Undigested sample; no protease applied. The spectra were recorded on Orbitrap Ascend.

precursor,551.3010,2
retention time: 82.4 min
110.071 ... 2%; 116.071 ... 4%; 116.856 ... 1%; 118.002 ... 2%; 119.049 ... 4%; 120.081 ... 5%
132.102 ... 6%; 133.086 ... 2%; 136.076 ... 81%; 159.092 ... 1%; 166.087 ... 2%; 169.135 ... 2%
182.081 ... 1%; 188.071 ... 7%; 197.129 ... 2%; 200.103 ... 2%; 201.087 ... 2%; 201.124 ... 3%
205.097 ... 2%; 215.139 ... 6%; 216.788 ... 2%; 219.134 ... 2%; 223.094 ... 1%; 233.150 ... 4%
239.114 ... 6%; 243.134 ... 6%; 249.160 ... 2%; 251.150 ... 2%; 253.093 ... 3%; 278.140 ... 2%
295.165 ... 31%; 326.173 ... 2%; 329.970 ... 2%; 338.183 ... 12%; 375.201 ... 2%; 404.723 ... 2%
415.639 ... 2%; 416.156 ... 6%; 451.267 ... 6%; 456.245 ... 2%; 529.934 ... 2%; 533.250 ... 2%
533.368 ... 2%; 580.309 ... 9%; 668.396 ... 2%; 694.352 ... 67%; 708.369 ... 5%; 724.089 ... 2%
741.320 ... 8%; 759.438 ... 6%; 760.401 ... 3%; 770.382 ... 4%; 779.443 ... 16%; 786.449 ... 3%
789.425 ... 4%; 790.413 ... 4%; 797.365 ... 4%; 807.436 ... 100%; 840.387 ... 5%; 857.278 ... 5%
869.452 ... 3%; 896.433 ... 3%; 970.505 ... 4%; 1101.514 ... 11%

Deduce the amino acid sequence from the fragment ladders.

For precursor m/z 551.3010 and charge 2+: neutral mass 1100.587 Da.

b fragments, read from the N-terminus, starting with one proton (1.007):
b2 239.114: +238.107 = possibly H + T (order not shown)
b3 338.183: +99.069 = V
b4 451.267: +113.084 = L/I
b5 580.309: +129.042 = E
b6 694.352: +114.043 = N
b7 807.436: +113.084 = L/I
b8 970.505: +163.069 = Y
Subtracting water and the last b ion from MH+: 113.08 = L/I

Result: [238.107]VLENLYL, incomplete where a mass is shown. L = Leu or Ile.

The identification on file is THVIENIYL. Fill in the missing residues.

238.107: TH, 238.107 by calculation
The peptide's calculated mass is 1100.587 Da.

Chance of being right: 0.99
Fragment matches:
132.102,y1
295.165,y2
239.114,b2
338.183,b3
451.267,b4
580.309,b5
694.352,b6
807.436,b7
970.505,b8
789.425,b7-18
790.413,b7-17
779.443,a7
215.139,int. IE-28
243.134,int. IE
456.245,int. VIEN
110.071,immonium H
136.076,immonium Y